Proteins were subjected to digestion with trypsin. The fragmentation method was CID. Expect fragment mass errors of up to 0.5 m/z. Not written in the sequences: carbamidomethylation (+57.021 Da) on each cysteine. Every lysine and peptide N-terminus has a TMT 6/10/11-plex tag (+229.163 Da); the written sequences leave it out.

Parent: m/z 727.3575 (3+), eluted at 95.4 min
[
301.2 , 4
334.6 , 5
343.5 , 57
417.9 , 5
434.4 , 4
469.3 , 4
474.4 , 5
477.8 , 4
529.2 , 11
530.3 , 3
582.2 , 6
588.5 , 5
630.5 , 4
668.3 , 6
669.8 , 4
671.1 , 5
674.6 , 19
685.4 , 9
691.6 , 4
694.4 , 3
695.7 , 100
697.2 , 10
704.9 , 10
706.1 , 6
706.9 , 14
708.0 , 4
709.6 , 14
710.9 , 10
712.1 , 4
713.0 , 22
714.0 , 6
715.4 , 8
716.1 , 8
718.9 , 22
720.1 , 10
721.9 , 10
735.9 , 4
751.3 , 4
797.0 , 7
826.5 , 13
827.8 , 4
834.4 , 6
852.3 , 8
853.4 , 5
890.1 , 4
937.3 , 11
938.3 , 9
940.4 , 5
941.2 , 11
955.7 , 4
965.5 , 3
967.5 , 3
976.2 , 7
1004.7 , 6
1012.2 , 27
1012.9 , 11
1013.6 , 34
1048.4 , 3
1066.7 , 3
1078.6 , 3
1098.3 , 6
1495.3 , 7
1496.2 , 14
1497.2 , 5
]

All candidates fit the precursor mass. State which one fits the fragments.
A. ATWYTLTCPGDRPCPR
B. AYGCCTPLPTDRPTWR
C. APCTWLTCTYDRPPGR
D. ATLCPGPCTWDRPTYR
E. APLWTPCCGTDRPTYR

A
b and y ions matched: 16 for A, 3 for B, 5 for C, 4 for D and 5 for E.

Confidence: 0.99
Peak identities: 301.2 -> b1 | 343.5 -> y5^2 | 477.8 -> y8^2 | 529.2 -> y4 | 530.3 -> y4+i | 588.5 -> b3 | 668.3 -> y5-17 | 685.4 -> y5 | 715.4 -> y12^2 | 751.3 -> b4 | 797.0 -> y13^2 | 826.5 -> b12^2 | 834.4 -> b5-18 | 852.3 -> b5 | 853.4 -> b5+i | 890.1 -> y14^2 | 940.4 -> y15^2 | 965.5 -> b6 | 1048.4 -> b7-18 | 1066.7 -> b7